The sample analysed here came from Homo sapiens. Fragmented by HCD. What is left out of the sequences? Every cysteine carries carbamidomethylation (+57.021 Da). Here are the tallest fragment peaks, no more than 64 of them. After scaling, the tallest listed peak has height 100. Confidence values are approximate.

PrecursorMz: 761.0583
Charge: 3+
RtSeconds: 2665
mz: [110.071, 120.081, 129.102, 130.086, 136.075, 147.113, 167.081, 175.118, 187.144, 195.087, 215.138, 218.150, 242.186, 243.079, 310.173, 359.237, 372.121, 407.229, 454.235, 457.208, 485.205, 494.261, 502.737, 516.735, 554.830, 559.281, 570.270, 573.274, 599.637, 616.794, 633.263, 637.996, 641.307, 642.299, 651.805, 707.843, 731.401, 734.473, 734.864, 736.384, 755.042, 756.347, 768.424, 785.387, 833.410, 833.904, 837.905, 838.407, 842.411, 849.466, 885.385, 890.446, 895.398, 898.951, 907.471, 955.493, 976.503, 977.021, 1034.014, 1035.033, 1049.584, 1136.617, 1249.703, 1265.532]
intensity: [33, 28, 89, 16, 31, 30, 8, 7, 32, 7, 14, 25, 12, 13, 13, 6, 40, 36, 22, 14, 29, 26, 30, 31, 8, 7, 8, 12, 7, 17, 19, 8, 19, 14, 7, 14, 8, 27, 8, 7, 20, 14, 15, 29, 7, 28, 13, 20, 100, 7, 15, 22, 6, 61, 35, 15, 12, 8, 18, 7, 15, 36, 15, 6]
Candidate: TLDHAYHGHLSSLIEISPYK
Certainty: 0.99
Also possible: none
Calculated mass: 2280.1539 Da
Observed mass: 2280.153 Da
Residues the ladder does not order: T1-L2, H4-G8, S12-L13
Peak identities:
m/z 110.07: imm. H
m/z 129.10: y1-18
m/z 130.09: y1-17
m/z 136.08: imm. Y
m/z 147.11: y1
m/z 187.14: a2
m/z 215.14: b2
m/z 310.17: y2
m/z 407.23: y3
m/z 494.26: y4
m/z 516.74: b9^2+
m/z 573.27: b10^2+
m/z 616.79: b11^2+
m/z 707.84: b13-18^2+
m/z 736.38: y6
m/z 755.04: p-18^3+
m/z 837.91: b15^2+
m/z 838.41: b15^2+ isotope
m/z 849.47: y7
m/z 895.40: b8
m/z 976.50: y17^2+
m/z 1034.01: y18^2+
m/z 1049.58: y9
m/z 1136.62: y10
m/z 1249.70: y11